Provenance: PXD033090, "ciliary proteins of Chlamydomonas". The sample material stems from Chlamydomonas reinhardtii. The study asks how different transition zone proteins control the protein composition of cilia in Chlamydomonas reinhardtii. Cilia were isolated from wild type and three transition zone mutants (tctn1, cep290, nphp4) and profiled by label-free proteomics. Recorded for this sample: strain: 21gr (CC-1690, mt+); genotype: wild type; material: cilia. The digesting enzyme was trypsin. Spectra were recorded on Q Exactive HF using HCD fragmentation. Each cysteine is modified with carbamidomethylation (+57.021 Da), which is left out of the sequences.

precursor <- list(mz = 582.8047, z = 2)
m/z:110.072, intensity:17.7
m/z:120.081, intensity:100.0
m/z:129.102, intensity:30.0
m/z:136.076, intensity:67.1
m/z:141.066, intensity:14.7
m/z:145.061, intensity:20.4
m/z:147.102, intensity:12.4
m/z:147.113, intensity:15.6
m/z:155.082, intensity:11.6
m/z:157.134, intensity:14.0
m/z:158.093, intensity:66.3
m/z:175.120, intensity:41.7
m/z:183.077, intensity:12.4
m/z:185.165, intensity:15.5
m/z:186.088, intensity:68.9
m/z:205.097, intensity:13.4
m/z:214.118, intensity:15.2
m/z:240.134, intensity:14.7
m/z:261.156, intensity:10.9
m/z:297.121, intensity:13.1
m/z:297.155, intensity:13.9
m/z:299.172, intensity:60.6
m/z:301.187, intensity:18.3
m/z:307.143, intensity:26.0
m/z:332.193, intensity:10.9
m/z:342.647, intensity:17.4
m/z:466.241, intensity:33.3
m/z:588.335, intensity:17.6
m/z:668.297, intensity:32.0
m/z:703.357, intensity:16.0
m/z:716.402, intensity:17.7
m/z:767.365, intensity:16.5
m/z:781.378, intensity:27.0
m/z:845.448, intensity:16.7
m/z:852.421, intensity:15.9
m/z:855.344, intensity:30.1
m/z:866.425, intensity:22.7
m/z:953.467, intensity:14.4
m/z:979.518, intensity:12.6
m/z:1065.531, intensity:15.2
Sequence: NAIVSAYNANK
Assignment confidence: 0.99
Modifications: none | Elemental formula: C50H81N15O17 | Precursor error: +1.2 ppm | Share of listed intensity explained: 38% | Backbone bonds with an ion: 6 of 10 | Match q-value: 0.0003 | Protein match: Flagellar associated protein (CHLRE_02g081050v5, A0A2K3E0J7) | Measured neutral mass: 1163.595 Da | Stretches of unproven order: N1-A2, S5-N8
Interpreted peaks: 147.113 y1; 261.156 y2; 332.193 y3; 767.365 y7; 866.425 y8; 979.518 y9; 186.088 b2; 299.172 b3; 129.102 y1-18; 158.093 a2; 136.076 imm(Y)